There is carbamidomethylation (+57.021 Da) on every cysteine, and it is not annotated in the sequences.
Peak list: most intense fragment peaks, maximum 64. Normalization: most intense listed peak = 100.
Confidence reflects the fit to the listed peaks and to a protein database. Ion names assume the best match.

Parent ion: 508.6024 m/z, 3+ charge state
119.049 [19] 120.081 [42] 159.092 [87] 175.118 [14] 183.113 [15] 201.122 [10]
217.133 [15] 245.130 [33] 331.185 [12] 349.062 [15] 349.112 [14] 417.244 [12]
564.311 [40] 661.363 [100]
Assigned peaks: 175.118 y1 | 417.244 y3 | 564.311 y4 | 661.363 y5 | 331.185 y5^2 | 201.122 a2 | 120.081 immonium F | 159.092 immonium W
Possible identities:
- EVFTSLWPFIER 90%
Molecular formula: C74H106N16O19; Calculated monoisotopic mass: 1522.7820 Da; Share of listed intensity explained: 74%; Backbone bonds with an ion: 4 of 11; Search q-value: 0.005; Measured neutral mass: 1522.785 Da

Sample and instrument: Peptides were generated by digestion with trypsin. The measurements used Q Exactive HF as the mass spectrometer and HCD for fragmentation.